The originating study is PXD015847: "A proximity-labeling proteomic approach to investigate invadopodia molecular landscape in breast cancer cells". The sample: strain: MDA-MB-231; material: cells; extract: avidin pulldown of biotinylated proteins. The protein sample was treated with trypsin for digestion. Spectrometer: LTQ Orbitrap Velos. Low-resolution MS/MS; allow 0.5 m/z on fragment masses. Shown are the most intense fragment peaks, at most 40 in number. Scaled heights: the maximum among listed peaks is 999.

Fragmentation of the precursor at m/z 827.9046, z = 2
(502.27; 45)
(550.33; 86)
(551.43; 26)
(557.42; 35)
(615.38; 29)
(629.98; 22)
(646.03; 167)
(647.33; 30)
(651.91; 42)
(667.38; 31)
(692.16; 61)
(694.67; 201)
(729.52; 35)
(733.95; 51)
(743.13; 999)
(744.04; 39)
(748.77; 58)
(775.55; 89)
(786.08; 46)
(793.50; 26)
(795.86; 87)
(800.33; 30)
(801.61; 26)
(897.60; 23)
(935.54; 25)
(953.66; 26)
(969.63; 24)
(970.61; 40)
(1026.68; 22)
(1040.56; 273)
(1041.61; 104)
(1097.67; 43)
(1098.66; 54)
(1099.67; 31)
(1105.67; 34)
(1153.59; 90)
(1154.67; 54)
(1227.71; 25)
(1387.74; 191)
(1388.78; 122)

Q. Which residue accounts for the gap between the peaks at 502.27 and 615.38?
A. The peaks are 113.11 apart, matching leucine or isoleucine (L/I) with residue mass 113.08.

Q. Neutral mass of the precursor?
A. 1653.795 Da [(m/z − 1.00728) × 2].

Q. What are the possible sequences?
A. [Carbamidomethyl]-LPPHISQC[Carbamidomethyl]DEVFR
Conf.: probable
Also possible: none close

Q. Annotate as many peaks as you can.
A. 502.27 b4 | 550.33 y4 | 551.43 y4 iso1 | 615.38 b5 | 646.03 y10 2+ | 647.33 y5-H2O | 694.67 y11 2+ | 733.95 y12-H2O 2+ | 743.13 y12 2+ | 935.54 y7-H2O | 1040.56 y8 | 1041.61 y8 iso1 | 1105.67 b9 | 1153.59 y9 | 1154.67 y9 iso1 | 1387.74 y11 | 1388.78 y11 iso1

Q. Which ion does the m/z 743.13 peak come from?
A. mz=743.13; ion=y12 2+; description=the last 12 residues (PPHISQCDEVFR), charge 2+

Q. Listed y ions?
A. y4, y8, y9, y10, y11 and y12.

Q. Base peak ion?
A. The signal at m/z 743.13 corresponds to y12 2+, namely the last 12 residues (PPHISQCDEVFR), charge 2+.

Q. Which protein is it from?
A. SH3 and PX domain-containing protein 2A (SH3PXD2A, Q5TCZ1), residues 107 to 119.